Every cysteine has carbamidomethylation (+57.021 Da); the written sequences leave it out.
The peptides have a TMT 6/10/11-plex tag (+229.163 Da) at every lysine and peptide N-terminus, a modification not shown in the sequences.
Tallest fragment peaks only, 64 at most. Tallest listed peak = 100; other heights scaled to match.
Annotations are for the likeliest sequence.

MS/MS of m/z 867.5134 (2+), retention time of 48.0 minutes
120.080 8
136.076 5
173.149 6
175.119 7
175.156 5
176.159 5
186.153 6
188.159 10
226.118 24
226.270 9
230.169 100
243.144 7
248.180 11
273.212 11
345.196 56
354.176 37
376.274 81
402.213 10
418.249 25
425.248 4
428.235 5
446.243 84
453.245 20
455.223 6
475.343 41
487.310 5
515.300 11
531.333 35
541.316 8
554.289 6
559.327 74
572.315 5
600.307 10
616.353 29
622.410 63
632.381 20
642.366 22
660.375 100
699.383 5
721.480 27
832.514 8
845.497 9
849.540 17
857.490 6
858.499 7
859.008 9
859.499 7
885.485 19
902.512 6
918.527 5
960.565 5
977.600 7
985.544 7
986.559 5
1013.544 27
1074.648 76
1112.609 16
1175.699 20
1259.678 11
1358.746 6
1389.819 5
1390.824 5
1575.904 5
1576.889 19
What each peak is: {"y1 +K": 376.274, "y2 +V": 475.343, "y3 +F": 622.410, "y4 +V": 721.480, "y5 +Q": 849.540, "y6 +Q": 977.600, "y7 +P": 1074.648, "y8 +T": 1175.699, "y10 +TI": 1389.819, "b1 +D": 345.196, "b2 +T": 446.243, "b3 +I": 559.327, "b4 +T": 660.375, "b6 +PQ": 885.485, "b7 +Q": 1013.544, "b8 +V": 1112.609, "b9 +F": 1259.678, "b10 +V": 1358.746, "y5-NH3": 832.514, "y6-NH3": 960.565, "b2-H2O": 428.235, "b3-H2O": 541.316, "b4-H2O": 642.366, "a2": 418.249, "a3": 531.333, "a4": 632.381, "a6": 857.490, "a7": 985.544, "precursor-H2O++": 858.499, "internal PQ": 226.118, "internal PQQ": 354.176, "internal PQQV": 453.245, "internal TPQQ": 455.223, "internal PQQVFV": 699.383, "imm F": 120.080, "whole tag": 230.169, "precursor-H2O++ M+1": 859.008, "y10 M+1": 1390.824}
Peptide: DTITPQQVFVK (very strong, 99%)
Modifications: only the fixed ones; Monoisotopic mass: 1733.0129 Da; Precursor error: -0.4 ppm; Bond coverage: 10 of 10; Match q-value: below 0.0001; Species: Homo sapiens; Measured neutral mass: 1733.012 Da

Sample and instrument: Species: Homo sapiens. Sample details: strain: SaOS-2; material: osteosarcoma cells; tmt mix: MST4 overexpression and empty vector control, three replicates each. Digestion: trypsin. Instrument used: Orbitrap Fusion. Fragmentation used: HCD.